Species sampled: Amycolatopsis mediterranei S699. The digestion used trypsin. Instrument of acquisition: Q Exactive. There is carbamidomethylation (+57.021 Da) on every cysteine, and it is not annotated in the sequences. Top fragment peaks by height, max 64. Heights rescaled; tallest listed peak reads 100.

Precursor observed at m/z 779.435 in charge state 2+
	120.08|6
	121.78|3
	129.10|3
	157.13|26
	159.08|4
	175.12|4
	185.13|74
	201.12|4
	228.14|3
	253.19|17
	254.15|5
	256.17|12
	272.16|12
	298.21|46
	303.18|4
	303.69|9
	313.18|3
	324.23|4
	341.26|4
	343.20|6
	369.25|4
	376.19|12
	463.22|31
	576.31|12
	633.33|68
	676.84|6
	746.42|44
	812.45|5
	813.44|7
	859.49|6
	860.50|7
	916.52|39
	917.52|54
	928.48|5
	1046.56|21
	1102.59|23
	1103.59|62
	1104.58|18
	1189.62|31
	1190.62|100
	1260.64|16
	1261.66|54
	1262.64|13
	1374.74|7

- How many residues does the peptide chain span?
  It has 17 residues.

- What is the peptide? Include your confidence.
  LALASGEGLLGLSGSGR (prob. 0.99)

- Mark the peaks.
  157.13 a(2)
159.08 internal AS
175.12 y(1)
185.13 b(2)
201.12 internal LS
254.15 internal LAS-H2O
256.17 internal ALA
272.16 internal LAS
298.21 b(3)
341.26 a(4)
343.20 internal ALAS
369.25 b(4)
376.19 y(4)
463.22 y(5)
576.31 y(6)
633.33 y(7)
746.42 y(8)
812.45 b(9)
859.49 y(9)
916.52 y(10)
1102.59 y(12)
1189.62 y(13)

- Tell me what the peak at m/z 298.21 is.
  The ion observed at m/z 298.21 is b(3). It represents the first 3 residues (LAL), charge 1+.